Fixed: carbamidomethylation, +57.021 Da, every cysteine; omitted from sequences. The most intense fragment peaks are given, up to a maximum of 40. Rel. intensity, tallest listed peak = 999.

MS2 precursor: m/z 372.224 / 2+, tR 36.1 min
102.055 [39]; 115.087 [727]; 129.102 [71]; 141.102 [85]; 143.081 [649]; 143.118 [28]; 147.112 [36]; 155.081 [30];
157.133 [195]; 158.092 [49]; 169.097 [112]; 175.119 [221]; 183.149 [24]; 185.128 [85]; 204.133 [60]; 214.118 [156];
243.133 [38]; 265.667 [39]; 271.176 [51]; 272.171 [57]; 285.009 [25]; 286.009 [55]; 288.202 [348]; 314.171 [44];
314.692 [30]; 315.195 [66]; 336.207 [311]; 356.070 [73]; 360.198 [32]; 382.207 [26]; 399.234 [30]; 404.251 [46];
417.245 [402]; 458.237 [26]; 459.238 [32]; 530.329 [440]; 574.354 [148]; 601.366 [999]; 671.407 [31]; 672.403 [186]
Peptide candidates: {"AAALELR": "99%"}
Modifications: none
Elemental formula: C32H58N10O10
Bond coverage: 6 of 6
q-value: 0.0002
Order not fixed by the main ion series: none
Fragment assignments:
175.119 y1
288.202 y2
417.245 y3
530.329 y4
265.667 y4^2+
601.366 y5
672.403 y6
143.081 b2
214.118 b3
158.092 y1-NH3
271.176 y2-NH3
399.234 y3-H2O
115.087 a2
157.133 internal-AL-CO
185.128 internal-AL
243.133 internal-LE
314.171 internal-ALE
102.055 Imm-E

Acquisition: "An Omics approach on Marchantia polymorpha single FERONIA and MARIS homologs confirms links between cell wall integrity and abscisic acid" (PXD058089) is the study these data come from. The sample material stems from Marchantia polymorpha. The sample: run type: fraction series; material: thallus with rhizoids; pooled conditions: Tak-1, Tak-2, Mpfer-1, Mpmri-1; extract: strong cation exchange fractionation; fraction: SCX fraction 6. Peptides were generated by digestion with trypsin. Mass spectrometer: Q Exactive Plus. Fragmentation method: HCD.